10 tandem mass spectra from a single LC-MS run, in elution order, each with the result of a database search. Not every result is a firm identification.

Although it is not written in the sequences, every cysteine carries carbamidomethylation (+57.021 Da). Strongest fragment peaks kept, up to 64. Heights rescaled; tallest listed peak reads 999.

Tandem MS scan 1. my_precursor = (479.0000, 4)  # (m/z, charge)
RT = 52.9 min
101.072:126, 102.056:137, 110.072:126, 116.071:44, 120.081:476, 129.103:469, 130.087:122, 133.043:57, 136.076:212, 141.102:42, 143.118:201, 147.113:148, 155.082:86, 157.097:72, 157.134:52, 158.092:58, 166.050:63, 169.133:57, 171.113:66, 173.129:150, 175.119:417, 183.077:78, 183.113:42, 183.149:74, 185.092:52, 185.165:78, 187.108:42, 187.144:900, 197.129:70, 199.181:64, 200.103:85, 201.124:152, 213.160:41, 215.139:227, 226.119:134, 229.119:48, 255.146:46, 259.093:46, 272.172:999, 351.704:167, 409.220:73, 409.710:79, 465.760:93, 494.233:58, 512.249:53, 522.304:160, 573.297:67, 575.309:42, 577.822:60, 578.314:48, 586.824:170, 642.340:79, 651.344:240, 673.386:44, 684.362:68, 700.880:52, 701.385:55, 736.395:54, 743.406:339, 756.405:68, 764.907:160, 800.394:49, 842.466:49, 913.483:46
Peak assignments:
* 101.072 = Imm-Q
* 102.056 = Imm-E
* 158.092 = y1-NH3
* 175.119 = y1
* 183.077 = b2-NH3
* 200.103 = b2
* 226.119 = int PGA
* 351.704 = y5++
* 409.220 = y6++
* 465.760 = y7++
* 494.233 = b6-H2O
* 512.249 = b6
* 522.304 = y8++
* 577.822 = y9-H2O++
* 578.314 = y9-NH3++
* 586.824 = y9++
* 642.340 = y10-H2O++
* 651.344 = y10++
* 700.880 = y11++
* 701.385 = y11++ M+1
* 736.395 = y12++
* 764.907 = y13++
* 800.394 = y6-NH3
* 913.483 = y7-NH3
Proposed peptide: AQSPGAVEEILDRENKR isolated at M+1
Assignment confidence: fairly high
Theoretical neutral mass: 1910.9810 Da; Matched intensity: 30%; Organism: Homo sapiens

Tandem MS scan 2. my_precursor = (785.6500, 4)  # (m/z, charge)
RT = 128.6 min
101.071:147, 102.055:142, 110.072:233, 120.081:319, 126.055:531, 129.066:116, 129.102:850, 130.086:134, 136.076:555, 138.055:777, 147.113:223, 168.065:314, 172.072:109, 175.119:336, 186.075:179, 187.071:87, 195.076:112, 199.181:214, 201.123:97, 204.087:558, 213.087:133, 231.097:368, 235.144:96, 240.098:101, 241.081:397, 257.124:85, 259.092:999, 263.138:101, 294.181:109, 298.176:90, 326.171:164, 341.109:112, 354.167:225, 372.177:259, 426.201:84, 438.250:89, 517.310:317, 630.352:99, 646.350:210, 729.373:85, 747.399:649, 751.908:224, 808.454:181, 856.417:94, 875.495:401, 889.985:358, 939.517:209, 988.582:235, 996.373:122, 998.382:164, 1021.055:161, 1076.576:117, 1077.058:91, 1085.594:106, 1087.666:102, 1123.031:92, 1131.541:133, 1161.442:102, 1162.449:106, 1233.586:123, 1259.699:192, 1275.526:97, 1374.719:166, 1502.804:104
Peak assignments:
* 101.071 = Imm-Q
* 102.055 = a1
* 129.066 = int GA
* 136.076 = Imm-Y
* 175.119 = y1
* 187.071 = int GE
* 231.097 = a2
* 235.144 = int YV-CO
* 241.081 = b2-H2O
* 257.124 = int QQ
* 259.092 = b2
* 263.138 = int YV
* 354.167 = b3-H2O
* 372.177 = b3
* 426.201 = int YVY
* 438.250 = y8++
* 517.310 = y5
* 630.352 = y12++
* 646.350 = y6
* 747.399 = y7
* 751.908 = y14++
* 808.454 = y15++
* 875.495 = y8
* 889.985 = y16++
* 939.517 = y17++
* 988.582 = y9
* 1021.055 = y18++
* 1076.576 = y19-NH3++
* 1259.699 = y12
* 1374.719 = y13
* 1502.804 = y14
Proposed peptide: EEIIGN(+0.98)GEQQYVYLKDGDVIKTEGATLR
Assignment confidence: medium
Also possible: EEIIGNGEQ(+0.98)QYVYLKDGDVIKTEGATLR - very low; EEIIGNGEQQ(+0.98)YVYLKDGDVIKTEGATLR - very low
Organism: Homo sapiens

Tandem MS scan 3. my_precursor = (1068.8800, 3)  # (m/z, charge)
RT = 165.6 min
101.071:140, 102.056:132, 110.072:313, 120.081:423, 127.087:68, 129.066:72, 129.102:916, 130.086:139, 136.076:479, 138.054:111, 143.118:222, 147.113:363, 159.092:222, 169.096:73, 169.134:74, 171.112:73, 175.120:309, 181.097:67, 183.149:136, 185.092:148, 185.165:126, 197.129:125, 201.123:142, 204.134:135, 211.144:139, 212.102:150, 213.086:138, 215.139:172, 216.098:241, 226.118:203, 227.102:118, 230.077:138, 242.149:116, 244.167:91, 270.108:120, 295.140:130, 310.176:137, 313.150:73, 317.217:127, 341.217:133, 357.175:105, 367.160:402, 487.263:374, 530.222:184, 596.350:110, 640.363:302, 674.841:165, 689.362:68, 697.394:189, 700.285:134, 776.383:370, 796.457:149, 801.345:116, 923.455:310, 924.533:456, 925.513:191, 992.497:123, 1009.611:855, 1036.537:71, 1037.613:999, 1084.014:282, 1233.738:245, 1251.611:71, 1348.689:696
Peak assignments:
* 101.071 = Imm-Q
* 120.081 = Imm-F
* 136.076 = Imm-Y
* 175.120 = y1
* 212.102 = int PGG
* 216.098 = int GGT
* 230.077 = int GDG
* 270.108 = int PGD
* 313.150 = int TPGG
* 341.217 = int VQL
* 357.175 = int TTPG
* 367.160 = int PPGD
* 487.263 = y5
* 530.222 = int PPGDY
* 674.841 = y14++
* 689.362 = y7
* 697.394 = b7
* 776.383 = y8
* 796.457 = b8
* 923.455 = y9
* 924.533 = b9
* 1009.611 = a10
* 1036.537 = y10
* 1037.613 = b10
* 1084.014 = y22++
* 1251.611 = y13
* 1348.689 = y14
Proposed peptide: RVVLGDGVQLPPGDYSTTPGGTLFSTTPGGTR isolated at M+1
Assignment confidence: fairly high
Theoretical neutral mass: 3202.6259 Da; Matched intensity: 56%; Organism: Homo sapiens

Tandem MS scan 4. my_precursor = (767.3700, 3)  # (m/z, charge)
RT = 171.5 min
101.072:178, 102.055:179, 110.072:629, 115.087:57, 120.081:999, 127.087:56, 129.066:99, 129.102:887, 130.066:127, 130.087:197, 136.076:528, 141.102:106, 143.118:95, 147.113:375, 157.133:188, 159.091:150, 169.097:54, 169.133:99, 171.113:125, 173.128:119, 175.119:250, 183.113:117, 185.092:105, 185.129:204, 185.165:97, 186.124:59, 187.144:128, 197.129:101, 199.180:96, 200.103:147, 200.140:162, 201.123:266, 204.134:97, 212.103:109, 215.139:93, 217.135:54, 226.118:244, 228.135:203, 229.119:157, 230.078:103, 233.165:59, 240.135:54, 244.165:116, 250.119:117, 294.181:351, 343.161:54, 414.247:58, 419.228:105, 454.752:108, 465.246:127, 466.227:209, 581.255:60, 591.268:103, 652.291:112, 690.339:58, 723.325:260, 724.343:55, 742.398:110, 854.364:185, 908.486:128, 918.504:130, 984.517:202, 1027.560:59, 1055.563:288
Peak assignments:
* 102.055 = Imm-E
* 120.081 = Imm-F
* 129.102 = y1-H2O
* 130.087 = y1-NH3
* 136.076 = Imm-Y
* 147.113 = y1
* 217.135 = a2
* 294.181 = y2
* 466.227 = y4
* 581.255 = y5
* 652.291 = y6
* 723.325 = y7
* 742.398 = b6
* 854.364 = y8
* 984.517 = b8
* 1027.560 = a9
* 1055.563 = b9
Proposed peptide: FPNRLNLEAIN(+0.98)YMAADGDFK
Assignment confidence: fairly high
Theoretical neutral mass: 2299.0943 Da; Matched intensity: 45%; Organism: Homo sapiens

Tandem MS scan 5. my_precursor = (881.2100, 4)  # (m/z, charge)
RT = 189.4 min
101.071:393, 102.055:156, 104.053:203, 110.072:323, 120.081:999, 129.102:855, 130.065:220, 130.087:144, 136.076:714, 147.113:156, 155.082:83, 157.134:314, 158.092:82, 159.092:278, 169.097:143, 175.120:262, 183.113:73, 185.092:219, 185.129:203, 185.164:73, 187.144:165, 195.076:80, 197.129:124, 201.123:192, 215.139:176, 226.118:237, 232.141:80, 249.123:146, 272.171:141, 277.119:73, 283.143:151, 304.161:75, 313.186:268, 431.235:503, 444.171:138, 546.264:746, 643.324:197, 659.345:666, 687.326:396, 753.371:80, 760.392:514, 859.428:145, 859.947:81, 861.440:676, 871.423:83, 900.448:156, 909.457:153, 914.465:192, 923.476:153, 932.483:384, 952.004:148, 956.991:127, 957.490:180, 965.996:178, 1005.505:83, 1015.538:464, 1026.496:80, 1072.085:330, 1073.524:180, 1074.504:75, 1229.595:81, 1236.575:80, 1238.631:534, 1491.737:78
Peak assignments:
* 101.071 = Imm-Q
* 102.055 = Imm-E
* 104.053 = Imm-M
* 110.072 = Imm-H
* 157.134 = a2
* 158.092 = y1-NH3
* 175.120 = y1
* 183.113 = int IS-H2O
* 185.129 = b2
* 187.144 = int TI-CO
* 197.129 = int TI-H2O
* 201.123 = int IS
* 215.139 = int TI
* 226.118 = int PQ
* 232.141 = y2
* 313.186 = b3
* 431.235 = y4
* 546.264 = y5
* 659.345 = y6
* 753.371 = b7-H2O
* 760.392 = y7
* 861.440 = y8
* 900.448 = b16-H2O++
* 909.457 = b16++
* 914.465 = y9-H2O
* 932.483 = y9
* 956.991 = b17-H2O++
* 957.490 = b17-NH3++
* 965.996 = b17++
* 1015.538 = b18++
* 1072.085 = b19++
* 1229.595 = y12-H2O
* 1238.631 = b22++
* 1491.737 = b13
Proposed peptide: ALQISEEIQGERHPQTIVLMSDLATTLDAQGR isolated at M+1
Assignment confidence: fairly high
Theoretical neutral mass: 3519.7991 Da; Matched intensity: 59%; Organism: Homo sapiens

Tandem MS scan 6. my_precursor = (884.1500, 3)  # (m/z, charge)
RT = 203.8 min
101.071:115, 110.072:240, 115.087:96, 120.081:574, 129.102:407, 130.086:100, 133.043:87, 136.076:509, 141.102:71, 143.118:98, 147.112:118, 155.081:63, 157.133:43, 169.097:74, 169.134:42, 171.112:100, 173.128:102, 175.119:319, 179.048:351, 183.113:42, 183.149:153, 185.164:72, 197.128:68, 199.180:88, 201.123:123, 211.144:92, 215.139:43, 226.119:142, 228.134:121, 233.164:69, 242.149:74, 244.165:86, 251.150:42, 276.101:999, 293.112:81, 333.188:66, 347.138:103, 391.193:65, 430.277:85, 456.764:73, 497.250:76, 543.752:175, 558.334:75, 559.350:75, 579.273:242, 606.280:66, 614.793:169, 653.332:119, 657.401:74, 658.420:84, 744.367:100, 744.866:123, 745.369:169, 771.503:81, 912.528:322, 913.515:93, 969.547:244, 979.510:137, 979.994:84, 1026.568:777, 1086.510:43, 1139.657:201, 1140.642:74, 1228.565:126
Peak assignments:
* 101.071 = Imm-Q
* 175.119 = y1
* 228.134 = int LGG
* 242.149 = int LGA
* 276.101 = int MGS
* 430.277 = y4
* 456.764 = y9++
* 558.334 = y5
* 657.401 = y6
* 912.528 = y9
* 969.547 = y10
* 1026.568 = y11
* 1086.510 = b11
* 1139.657 = y12
* 1228.565 = b13
Proposed peptide: (+43.01)-GMGSGQLQNLGAAVAILGGPGTVQGVVR
Assignment confidence: fairly high
Theoretical neutral mass: 2649.4021 Da; Matched intensity: 37%; Organism: Homo sapiens

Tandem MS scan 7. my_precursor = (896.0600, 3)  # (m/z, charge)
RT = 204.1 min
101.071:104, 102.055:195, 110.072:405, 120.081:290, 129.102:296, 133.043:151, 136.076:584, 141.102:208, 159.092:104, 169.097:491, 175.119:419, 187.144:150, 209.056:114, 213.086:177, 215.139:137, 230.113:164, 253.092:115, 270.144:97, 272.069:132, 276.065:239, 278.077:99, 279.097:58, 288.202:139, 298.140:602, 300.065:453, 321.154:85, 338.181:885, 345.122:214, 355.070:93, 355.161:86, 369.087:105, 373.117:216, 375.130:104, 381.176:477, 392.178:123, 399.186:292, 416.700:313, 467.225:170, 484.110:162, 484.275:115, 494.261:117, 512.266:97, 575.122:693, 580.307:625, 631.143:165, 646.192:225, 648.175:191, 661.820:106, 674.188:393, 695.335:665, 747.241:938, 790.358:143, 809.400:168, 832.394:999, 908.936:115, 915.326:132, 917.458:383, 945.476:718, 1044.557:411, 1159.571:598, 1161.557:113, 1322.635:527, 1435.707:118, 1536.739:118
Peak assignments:
* 102.055 = Imm-E
* 110.072 = Imm-H
* 133.043 = Imm-C(cam)
* 136.076 = Imm-Y
* 141.102 = int PA-CO
* 169.097 = int PA
* 175.119 = y1
* 187.144 = int TL-CO
* 215.139 = int TL
* 253.092 = int HD
* 276.065 = int CD
* 279.097 = int YD
* 298.140 = int PAE
* 321.154 = y2-NH3
* 338.181 = y2
* 375.130 = int CDV
* 392.178 = int LYD
* 399.186 = int PAET
* 416.700 = y6++
* 467.225 = y3
* 580.307 = y4
* 661.820 = y10++
* 695.335 = y5
* 832.394 = y6
* 908.936 = y15-NH3++
* 917.458 = y15++
* 945.476 = y7
* 1159.571 = y9
* 1322.635 = y10
* 1435.707 = y11
Proposed peptide: (+42.01)-M(+15.99)ECCDVPAETLYDVLHDIEYR
Assignment confidence: fairly high
Theoretical neutral mass: 2685.1397 Da; Matched intensity: 58%; Organism: Homo sapiens

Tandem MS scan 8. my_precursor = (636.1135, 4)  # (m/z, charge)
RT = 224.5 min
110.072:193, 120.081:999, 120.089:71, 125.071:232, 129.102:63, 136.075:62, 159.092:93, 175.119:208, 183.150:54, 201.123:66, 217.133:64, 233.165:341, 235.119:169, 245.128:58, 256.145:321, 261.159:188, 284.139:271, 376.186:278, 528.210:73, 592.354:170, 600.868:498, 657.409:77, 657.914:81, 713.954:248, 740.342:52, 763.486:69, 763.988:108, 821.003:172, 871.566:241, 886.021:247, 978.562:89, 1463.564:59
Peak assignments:
* 110.072 = Imm-H
* 120.081 = Imm-F
* 159.092 = Imm-W
* 175.119 = y1
* 233.165 = a2
* 235.119 = int PH
* 256.145 = int PW-CO
* 261.159 = b2
* 284.139 = int PW
* 376.186 = b3
* 528.210 = int PWED
* 592.354 = y10-NH3++
* 600.868 = y10++
* 657.409 = y11++
* 657.914 = y11++ M+1
* 713.954 = y12++
* 763.486 = y13++
* 763.988 = y13++ M+1
* 821.003 = y14++
* 978.562 = y16++
Proposed peptide: FLDLPWEDVLLPHVLNRVPLR
Assignment confidence: fairly high
Theoretical neutral mass: 2540.4267 Da; Matched intensity: 79%; Organism: Homo sapiens

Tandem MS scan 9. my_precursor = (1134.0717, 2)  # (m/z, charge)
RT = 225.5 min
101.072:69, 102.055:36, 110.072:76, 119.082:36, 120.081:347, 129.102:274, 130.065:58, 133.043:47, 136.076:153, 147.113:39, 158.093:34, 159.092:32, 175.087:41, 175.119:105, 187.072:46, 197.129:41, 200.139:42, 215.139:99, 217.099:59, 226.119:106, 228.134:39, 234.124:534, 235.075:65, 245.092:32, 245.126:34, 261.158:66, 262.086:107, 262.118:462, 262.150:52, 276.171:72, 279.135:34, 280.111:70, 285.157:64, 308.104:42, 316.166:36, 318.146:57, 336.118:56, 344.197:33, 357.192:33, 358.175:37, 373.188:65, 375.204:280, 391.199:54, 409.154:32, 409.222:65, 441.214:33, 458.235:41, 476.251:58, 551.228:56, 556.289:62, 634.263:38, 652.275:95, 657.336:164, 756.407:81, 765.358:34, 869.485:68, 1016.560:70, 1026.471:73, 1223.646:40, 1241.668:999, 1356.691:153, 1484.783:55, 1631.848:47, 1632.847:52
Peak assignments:
* 101.072 = Imm-Q
* 120.081 = Imm-F
* 133.043 = Imm-C(cam)
* 158.093 = y1-NH3
* 175.119 = y1
* 197.129 = int IT-H2O
* 215.139 = int IT
* 226.119 = int PQ
* 234.124 = a2
* 245.092 = b2-NH3
* 245.126 = y2-NH3
* 261.158 = int FI
* 262.086 = int TC
* 262.118 = b2
* 262.150 = y2
* 276.171 = int FK
* 280.111 = int CF-CO
* 308.104 = int CF
* 357.192 = b3-H2O
* 358.175 = b3-NH3
* 373.188 = int PQF
* 375.204 = b3
* 391.199 = int FKD
* 409.154 = int TCF
* 409.222 = y3
* 458.235 = b4-H2O
* 476.251 = b4
* 551.228 = int CFKD
* 556.289 = y4
* 657.336 = y5
* 756.407 = y6
* 869.485 = y7
* 1016.560 = y8
* 1026.471 = b8
* 1223.646 = y10-H2O
* 1241.668 = y10
* 1356.691 = y11
* 1484.783 = y12
* 1631.848 = y13
* 1632.847 = y13 M+1
Proposed peptide: NFITCFKDPQFLVTFFSR
Assignment confidence: high
Theoretical neutral mass: 2266.1245 Da; Matched intensity: 77%; Organism: Homo sapiens

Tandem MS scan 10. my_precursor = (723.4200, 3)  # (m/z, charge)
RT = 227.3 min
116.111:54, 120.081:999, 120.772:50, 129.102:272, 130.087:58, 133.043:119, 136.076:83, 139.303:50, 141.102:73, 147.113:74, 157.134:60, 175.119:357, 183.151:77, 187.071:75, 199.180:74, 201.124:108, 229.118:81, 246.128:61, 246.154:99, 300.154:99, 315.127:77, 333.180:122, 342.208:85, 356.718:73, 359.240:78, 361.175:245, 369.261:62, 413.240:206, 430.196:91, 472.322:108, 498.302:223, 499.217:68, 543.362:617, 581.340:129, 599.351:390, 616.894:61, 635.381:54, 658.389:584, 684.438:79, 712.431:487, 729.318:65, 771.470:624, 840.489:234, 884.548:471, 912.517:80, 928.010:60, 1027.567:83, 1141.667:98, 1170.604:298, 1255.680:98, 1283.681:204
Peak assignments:
* 175.119 = y1
* 187.071 = int AD
* 201.124 = int VE-CO
* 229.118 = int VE
* 246.154 = y2
* 300.154 = int LDA
* 315.127 = int QAD
* 342.208 = y3-NH3
* 356.718 = b6++
* 359.240 = y3
* 369.261 = b3
* 413.240 = int LLDA
* 472.322 = y4
* 498.302 = b4
* 543.362 = y5
* 581.340 = b5-H2O
* 599.351 = b5
* 658.389 = y6
* 684.438 = a6
* 712.431 = b6
* 771.470 = y7
* 840.489 = b7
* 884.548 = y8
* 1170.604 = b11
* 1283.681 = b12
Proposed peptide: RLVETLQADSGLLLDALLAR isolated at M+1
Assignment confidence: fairly high
Theoretical neutral mass: 2166.2372 Da; Matched intensity: 64%; Organism: Homo sapiens

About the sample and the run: Material from Homo sapiens was analysed. Breast tumor biopsy proteomes were interpreted against reference proteome profiles of primary mammary fibroblasts (quiescent, TGFβ- or IL-1β-treated) and of a breast carcinoma cell line. This dataset holds the reference profile of untreated ZR-75-1 breast cancer cells, cytoplasmic fraction, analysed by label-free shotgun proteomics. Sample details: strain: ZR-75-1; material: cultured breast cancer cells; health: breast carcinoma cell line; method: label-free LC-MS/MS, Q Exactive. Protease: trypsin. Fragmentation technique: HCD.